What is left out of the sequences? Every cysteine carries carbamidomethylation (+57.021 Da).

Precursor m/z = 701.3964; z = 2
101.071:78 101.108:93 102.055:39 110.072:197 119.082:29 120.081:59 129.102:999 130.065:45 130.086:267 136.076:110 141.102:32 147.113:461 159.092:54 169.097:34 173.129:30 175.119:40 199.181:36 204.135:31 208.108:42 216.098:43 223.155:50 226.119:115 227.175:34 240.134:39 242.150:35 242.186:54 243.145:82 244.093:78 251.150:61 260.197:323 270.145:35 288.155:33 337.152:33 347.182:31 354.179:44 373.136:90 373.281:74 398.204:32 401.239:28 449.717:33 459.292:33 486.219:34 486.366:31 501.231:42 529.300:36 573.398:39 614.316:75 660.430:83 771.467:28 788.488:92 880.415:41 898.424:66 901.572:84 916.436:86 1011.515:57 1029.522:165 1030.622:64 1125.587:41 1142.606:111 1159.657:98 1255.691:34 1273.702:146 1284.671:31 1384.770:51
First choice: KNEEIQSSLILK
Confidence: 90%
Alternatives: nothing close
Modified residues: none
Share of listed intensity explained: 80%
Backbone bonds with an ion: 11 of 11
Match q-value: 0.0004
Protein's organism: Plasmodium falciparum
Measured neutral mass: 1400.778 Da
Order not shown by the fragments: none
Peak labels: 101.071 -> Q immonium, 101.108 -> a1, 102.055 -> E immonium, 129.102 -> y1-H2O, 130.086 -> y1-NH3, 147.113 -> y1, 199.181 -> internal LI-CO, 216.098 -> internal QS, 226.119 -> b2-NH3, 227.175 -> internal LI, 242.150 -> internal IQ, 242.186 -> y2-H2O, 243.145 -> b2, 244.093 -> internal NE, 260.197 -> y2, 270.145 -> internal SSL-H2O, 288.155 -> internal SSL, 354.179 -> b3-H2O, 373.136 -> internal NEE, 373.281 -> y3, 401.239 -> internal SSLI, 449.717 -> b8-H2O++, 486.219 -> internal NEEI, 486.366 -> y4, 501.231 -> b4, 573.398 -> y5, 614.316 -> b5, 660.430 -> y6, 771.467 -> y7-NH3, 788.488 -> y7, 898.424 -> b8-H2O, 901.572 -> y8, 916.436 -> b8, 1011.515 -> b9-H2O, 1029.522 -> b9, 1030.622 -> y9, 1125.587 -> b10-NH3, 1142.606 -> b10, 1159.657 -> y10, 1255.691 -> b11, 1273.702 -> y11

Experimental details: Species sampled: Plasmodium falciparum 3D7. Conditions of this sample: strain: 3D7; genotype: PfMed31 HA-tagged; treatment: bait: PfMed31-HA. Enzyme used for proteolysis: trypsin. The measurements were made on Q Exactive.